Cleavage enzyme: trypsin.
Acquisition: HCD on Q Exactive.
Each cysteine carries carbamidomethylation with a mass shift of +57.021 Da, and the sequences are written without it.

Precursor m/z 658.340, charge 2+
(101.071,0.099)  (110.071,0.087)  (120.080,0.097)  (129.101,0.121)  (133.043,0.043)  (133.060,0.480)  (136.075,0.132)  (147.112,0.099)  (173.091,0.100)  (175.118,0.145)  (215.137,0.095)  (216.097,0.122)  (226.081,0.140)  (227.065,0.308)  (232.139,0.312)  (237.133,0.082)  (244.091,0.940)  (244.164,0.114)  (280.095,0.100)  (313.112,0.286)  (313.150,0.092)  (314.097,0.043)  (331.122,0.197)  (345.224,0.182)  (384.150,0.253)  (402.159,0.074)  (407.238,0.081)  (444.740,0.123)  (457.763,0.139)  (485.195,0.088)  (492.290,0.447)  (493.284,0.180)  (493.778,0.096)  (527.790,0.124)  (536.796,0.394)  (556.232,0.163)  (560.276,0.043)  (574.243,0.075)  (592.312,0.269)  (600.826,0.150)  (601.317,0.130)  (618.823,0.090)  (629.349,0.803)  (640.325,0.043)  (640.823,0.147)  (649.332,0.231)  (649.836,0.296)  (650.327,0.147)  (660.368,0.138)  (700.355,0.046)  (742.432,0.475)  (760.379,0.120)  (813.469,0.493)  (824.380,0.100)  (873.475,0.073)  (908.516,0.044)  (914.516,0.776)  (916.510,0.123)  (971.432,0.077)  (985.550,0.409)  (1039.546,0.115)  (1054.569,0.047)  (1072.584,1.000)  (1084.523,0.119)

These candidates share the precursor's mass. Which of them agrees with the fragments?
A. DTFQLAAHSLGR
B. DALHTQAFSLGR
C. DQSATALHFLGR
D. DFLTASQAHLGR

Candidate C. The b and y ions that match come to 5 for A, 5 for B, 20 for C and 5 for D.

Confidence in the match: near certain, 99%
Identified fragments: 1072.58: y10, 244.09: b2, 629.35: y5, 914.52: y8, 813.47: y7, 742.43: y6, 492.29: y4, 985.55: y9, 536.80: y10^2+, 232.14: y2, 227.07: b2-17, 649.84: precursor-18^2+ isotope, 313.11: b3-18, 592.31: y11-17^2+, 384.15: b4-18, 649.33: precursor-18^2+, 331.12: b3, 345.22: y3, 493.28: y9^2+, 556.23: b6-18, 600.83: y11^2+, 175.12: y1, 226.08: b2-18, 457.76: y8^2+, 527.79: y10-18^2+, 216.10: a2, 173.09: AT internal, 824.38: b8, 101.07: immonium Q, 120.08: immonium F, 485.20: b5-18, 110.07: immonium H, 407.24: y7^2+, 574.24: b6, 402.16: b4, 1054.57: y10-18, 314.10: b3-17